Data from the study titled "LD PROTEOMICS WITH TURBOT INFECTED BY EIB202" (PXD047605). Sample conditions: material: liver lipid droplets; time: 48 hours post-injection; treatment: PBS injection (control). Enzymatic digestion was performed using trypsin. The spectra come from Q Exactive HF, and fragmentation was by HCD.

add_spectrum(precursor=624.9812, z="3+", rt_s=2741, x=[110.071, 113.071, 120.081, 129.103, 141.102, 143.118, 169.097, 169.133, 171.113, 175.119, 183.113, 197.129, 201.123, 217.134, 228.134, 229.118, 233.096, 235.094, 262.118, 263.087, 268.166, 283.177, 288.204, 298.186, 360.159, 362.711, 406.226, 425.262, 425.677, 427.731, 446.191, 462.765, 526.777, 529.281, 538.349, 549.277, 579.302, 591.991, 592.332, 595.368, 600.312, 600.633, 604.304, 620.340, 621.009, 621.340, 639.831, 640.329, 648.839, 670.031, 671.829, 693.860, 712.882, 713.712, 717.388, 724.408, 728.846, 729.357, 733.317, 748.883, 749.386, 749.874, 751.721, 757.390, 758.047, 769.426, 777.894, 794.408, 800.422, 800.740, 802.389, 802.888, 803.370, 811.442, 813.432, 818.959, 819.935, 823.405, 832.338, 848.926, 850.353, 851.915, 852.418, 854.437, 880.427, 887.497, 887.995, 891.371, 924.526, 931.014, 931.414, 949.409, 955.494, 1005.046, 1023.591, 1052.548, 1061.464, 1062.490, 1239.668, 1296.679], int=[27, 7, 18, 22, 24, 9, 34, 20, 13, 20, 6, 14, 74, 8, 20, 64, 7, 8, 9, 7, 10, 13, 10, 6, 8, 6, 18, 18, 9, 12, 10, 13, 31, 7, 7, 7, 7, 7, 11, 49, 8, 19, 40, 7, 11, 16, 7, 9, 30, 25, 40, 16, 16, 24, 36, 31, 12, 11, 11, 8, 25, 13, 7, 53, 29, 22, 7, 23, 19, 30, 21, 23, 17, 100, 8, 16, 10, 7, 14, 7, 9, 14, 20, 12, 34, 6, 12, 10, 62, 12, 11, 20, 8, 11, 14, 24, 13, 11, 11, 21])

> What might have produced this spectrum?
  IGGMQM(ox)DTVLSEGLHLR (0.85)
  IGGM(ox)QMDTVLSEGLHLR (0.15)
The doubt is over which residue is modified.

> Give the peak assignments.
y1 = 175.119 | y2 = 288.204 | y3 = 425.262 | y4 = 538.349 | y5 = 595.368 | y5++ = 298.186 | y6 = 724.408 | y6++ = 362.711 | y7 = 811.442 | y7++ = 406.226 | y8 = 924.526 | y8++ = 462.765 | y9 = 1023.591 | y11 = 1239.668 | y11++ = 620.340 | y12++ = 693.860 | y14++ = 823.405 | y14+++ = 549.277 | y15++ = 851.915 | y16++ = 880.427 | b2 = 171.113 | b3 = 228.134 | b8 = 850.353 | b9 = 949.409 | b10 = 1062.490 | y7-NH3 = 794.408 | y13-H2O++ = 748.883 | b8-H2O = 832.338 | b9-H2O = 931.414 | a2 = 143.118 | imm. H = 110.071 | y15++ 13C = 852.418
Probable second peptide in the scan: VEMMFSHVLKPFPTHITQAER [z=4] - b2 = 229.118 | b3 = 360.159 | y5 = 604.304 | y6 = 717.388 | y8 = 955.494 | y9 = 1052.548